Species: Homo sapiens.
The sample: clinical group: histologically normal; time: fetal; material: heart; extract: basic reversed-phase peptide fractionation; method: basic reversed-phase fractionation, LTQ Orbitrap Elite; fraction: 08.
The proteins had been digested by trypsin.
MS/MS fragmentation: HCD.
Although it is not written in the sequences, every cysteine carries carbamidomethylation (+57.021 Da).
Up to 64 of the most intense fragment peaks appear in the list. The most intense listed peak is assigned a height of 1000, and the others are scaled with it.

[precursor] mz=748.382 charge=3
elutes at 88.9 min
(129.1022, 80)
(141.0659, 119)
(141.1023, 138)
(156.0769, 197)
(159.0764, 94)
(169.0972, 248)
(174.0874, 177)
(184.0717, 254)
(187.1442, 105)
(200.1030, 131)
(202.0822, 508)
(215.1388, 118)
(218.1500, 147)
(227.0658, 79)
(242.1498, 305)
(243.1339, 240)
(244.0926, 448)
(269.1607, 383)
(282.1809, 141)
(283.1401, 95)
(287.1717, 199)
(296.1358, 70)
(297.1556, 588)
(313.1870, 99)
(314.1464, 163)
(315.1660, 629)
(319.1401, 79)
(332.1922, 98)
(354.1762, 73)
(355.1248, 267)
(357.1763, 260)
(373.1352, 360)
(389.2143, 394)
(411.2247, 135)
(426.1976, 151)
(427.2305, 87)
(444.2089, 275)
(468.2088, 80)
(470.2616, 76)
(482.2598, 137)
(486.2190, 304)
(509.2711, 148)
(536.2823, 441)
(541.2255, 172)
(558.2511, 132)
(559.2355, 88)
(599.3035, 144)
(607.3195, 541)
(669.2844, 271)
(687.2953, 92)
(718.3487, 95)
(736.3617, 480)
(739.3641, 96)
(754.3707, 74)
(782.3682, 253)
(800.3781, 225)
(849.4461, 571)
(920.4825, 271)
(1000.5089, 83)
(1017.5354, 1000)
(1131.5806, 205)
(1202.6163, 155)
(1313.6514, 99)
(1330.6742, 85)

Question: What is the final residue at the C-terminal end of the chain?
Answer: That is lysine (K).

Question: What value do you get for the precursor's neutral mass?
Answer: 2242.124 Da, i.e. (m/z − 1.00728) × 3.

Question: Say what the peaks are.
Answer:
mz,ion
218.15,y2
332.19,y3
389.21,y4
536.28,y5
607.32,y6
736.36,y7
849.45,y8
920.48,y9
1017.54,y10
509.27,y10++
1131.58,y11
1202.62,y12
1330.67,y13
202.08,b2
315.17,b3
444.21,b4
559.24,b5
687.30,b6
800.38,b7
129.10,y1-H2O
718.35,y7-H2O
1000.51,y10-NH3
1313.65,y13-NH3
184.07,b2-H2O
297.16,b3-H2O
426.20,b4-H2O
541.23,b5-H2O
669.28,b6-H2O
782.37,b7-H2O
174.09,a2
287.17,a3
141.10,int(PA-CO)
169.10,int(PA)
187.14,int(TL-CO)
200.10,int(QA)
215.14,int(TL)
242.15,int(QI)
243.13,int(LE)
244.09,int(DQ)
282.18,int(PAL)
283.14,int(ANP)
313.19,int(IQA)
314.15,int(QAN)
319.14,int(FGN)
354.18,int(ANPA)
355.12,int(EDQ-H2O)
357.18,int(DQI)
373.14,int(EDQ)
411.22,int(PALE)
427.23,int(IQAN)
470.26,int(DQII)
482.26,int(PALEA)
486.22,int(LEDQ)

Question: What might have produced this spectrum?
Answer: {"(+43.01)-GTLEDQIIQANPALEAFGNAK": 0.99}